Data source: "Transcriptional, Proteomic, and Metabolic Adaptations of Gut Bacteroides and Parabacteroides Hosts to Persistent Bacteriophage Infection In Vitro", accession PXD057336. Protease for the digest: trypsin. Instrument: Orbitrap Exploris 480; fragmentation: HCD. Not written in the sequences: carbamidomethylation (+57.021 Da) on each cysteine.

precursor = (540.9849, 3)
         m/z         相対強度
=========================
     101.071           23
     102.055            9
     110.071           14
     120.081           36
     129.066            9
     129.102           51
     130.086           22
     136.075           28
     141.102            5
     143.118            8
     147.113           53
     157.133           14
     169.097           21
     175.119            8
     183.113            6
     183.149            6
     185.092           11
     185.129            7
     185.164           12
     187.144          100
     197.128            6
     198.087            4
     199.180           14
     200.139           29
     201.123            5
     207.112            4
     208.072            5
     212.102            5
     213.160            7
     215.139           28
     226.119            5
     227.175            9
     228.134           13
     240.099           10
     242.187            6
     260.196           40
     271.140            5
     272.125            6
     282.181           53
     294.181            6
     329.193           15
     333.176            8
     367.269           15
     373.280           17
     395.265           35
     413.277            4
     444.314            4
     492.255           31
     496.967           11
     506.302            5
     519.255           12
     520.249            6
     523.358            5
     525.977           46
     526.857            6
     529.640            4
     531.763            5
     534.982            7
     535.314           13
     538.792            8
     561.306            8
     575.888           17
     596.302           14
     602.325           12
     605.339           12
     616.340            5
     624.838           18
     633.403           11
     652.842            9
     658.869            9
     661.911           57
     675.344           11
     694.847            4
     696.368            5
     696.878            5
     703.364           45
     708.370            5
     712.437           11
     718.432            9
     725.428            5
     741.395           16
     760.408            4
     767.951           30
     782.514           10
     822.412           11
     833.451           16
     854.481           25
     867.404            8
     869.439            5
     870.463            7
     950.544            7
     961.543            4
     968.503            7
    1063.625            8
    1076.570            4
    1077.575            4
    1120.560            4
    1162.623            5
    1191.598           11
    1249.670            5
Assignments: immonium Q (101.071); y1-H2O (129.102); y1-NH3 (130.086); y1 (147.113); y3^2 (187.144); b2 (198.087); y2-H2O (242.187); y2 (260.196); a3 (271.140); int. GDV (272.125); int. PAL (282.181); y3 (373.280); p-H2O^3 (534.982); p-NH3^3 (535.314); y10^2 (575.888); b12^2 (624.838); y11^2 (633.403); y12^2 (661.911); y13^2 (712.437); y7 (782.514); b8-NH3 (822.412)
Putative IDs:
#1 NT(-h2o)TGDVLRPALQIIK, probability 80%
#2 NTT(-h2o)GDVLRPALQIIK, probability 5%
Measured neutral mass: 1619.933 Da